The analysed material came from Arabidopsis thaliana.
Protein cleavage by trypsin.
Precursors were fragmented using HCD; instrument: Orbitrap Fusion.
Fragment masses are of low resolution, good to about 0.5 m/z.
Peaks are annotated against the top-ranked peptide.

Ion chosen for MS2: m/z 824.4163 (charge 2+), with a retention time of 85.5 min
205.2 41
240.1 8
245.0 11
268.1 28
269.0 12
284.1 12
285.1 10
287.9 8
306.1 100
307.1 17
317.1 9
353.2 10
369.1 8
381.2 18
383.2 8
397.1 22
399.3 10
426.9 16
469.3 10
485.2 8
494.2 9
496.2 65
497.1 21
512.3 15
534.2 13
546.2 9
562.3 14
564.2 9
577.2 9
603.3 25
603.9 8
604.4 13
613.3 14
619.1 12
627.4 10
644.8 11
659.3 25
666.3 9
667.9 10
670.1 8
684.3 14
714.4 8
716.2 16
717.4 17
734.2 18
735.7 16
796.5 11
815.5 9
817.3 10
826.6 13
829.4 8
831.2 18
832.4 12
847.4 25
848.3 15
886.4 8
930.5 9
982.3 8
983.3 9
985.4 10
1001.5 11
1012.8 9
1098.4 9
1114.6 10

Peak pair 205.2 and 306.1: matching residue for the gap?
With a residue mass of 101.0, threonine (T) matches the gap of 100.9.

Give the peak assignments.
205.2 [y1 +W] | 306.1 [y2 +T] | 817.3 [y7] | 397.1 [b4] | 496.2 [b5 +V] | 659.3 [b6 +Y] | 716.2 [b7 +G] | 831.2 [b8 +D] | 287.9 [y2-H2O] | 1098.4 [b11-H2O] | 369.1 [a4] | 815.5 [precursor-H2O++] | 497.1 [b5 M+1] | 832.4 [b8 M+1]

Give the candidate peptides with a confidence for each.
LDPAVYGDPTSLITW
How sure: almost certain, 99%

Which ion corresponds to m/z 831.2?
m/z 831.2 is assigned as b8, that is, the first 8 residues (LDPAVYGD), charge 1+.